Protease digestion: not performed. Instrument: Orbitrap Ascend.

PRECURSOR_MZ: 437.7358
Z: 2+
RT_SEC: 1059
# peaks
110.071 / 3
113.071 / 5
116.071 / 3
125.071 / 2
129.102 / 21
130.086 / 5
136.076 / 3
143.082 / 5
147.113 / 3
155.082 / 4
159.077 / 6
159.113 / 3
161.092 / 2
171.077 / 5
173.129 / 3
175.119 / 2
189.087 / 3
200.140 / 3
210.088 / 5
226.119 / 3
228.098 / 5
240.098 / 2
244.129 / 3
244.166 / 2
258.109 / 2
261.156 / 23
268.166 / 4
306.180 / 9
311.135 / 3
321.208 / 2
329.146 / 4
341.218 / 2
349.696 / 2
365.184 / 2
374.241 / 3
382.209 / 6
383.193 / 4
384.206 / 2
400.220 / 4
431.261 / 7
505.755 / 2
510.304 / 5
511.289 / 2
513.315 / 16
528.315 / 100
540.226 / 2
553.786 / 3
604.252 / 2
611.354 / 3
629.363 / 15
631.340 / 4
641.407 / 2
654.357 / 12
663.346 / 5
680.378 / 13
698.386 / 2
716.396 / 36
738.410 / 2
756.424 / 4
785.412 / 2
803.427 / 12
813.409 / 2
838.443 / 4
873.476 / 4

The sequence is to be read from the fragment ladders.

The precursor at m/z 437.7358, charge 2+, has a neutral mass of 873.457 Da.

y series, read from the C-terminus, beginning at water plus a proton (19.018):
y1 147.113: +128.095 = K
y2 261.156: +114.043 = N
y3 374.241: +113.085 = L/I
y4 431.261: +57.020 = G
y5 528.315: +97.054 = P
y6 629.363: +101.048 = T
y7 716.396: +87.033 = S
y8 803.427: +87.031 = S
Whole peptide (MH+) minus the last y ion: 71.04 = A

The match is the peptide ASSTPGLNK. Its calculated mass is 873.456 Da. Telling L from I takes more than these masses.

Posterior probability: 0.99
Peak annotations: 147.113: y1 +K | 261.156: y2 +N | 374.241: y3 +L | 431.261: y4 +G | 528.315: y5 +P | 629.363: y6 +T | 716.396: y7 +S | 803.427: y8 +S | 159.077: b2 +AS | 129.102: y1-H2O | 130.086: y1-NH3 | 244.129: y2-NH3 | 511.289: y5-NH3 | 611.354: y6-H2O | 306.180: y6-H2O²⁺ | 698.386: y7-H2O | 349.696: y7-H2O²⁺ | 785.412: y8-H2O | 228.098: b3-H2O | 329.146: b4-H2O | 155.082: int. PG | 161.092: int. ST-CO | 171.077: int. ST-H2O | 189.087: int. ST | 268.166: int. PGL | 382.209: int. PGLN